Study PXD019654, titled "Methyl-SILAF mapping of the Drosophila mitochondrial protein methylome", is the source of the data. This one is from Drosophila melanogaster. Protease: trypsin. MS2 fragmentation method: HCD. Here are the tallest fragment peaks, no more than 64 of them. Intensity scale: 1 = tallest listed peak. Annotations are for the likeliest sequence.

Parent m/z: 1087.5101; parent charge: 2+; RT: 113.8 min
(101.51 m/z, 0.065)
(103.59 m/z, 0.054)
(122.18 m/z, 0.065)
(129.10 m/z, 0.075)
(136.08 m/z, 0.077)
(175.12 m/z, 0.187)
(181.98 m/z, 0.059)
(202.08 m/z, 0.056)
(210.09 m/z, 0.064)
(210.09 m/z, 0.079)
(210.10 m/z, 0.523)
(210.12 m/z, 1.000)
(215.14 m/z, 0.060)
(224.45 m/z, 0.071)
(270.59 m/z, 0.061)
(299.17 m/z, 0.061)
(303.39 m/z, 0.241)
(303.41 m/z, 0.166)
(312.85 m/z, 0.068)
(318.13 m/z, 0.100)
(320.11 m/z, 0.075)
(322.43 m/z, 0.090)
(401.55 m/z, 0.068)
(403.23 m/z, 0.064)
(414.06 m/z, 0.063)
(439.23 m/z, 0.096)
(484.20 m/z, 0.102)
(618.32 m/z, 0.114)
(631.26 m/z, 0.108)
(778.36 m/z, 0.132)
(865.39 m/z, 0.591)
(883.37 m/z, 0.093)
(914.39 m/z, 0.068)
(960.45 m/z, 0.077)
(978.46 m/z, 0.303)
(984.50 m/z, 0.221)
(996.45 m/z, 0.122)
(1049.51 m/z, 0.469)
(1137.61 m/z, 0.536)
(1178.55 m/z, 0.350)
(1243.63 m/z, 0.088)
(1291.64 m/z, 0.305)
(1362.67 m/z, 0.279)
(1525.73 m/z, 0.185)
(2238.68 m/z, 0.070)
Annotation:
136.08	imm(Y)
175.12	y1
318.13	b3
403.23	y3
618.32	y5
631.26	b6-H2O
778.36	y6
865.39	y7
883.37	b8
978.46	y8
996.45	b9
1049.51	y9
1178.55	y10
1291.64	y11
1362.67	y12
1525.73	y13
What it could be:
1) TTDTTEYALEALSC[Carbamidomethyl]SQVER, probability 99%
Mass error: +9.7 ppm
Intensity explained: 45%
Bond coverage: 12 of 18
Protein match: NADPH:adrenodoxin oxidoreductase, mitochondrial (dare, Q9V3T9)
Species: Drosophila melanogaster
Measured neutral mass: 2173.006 Da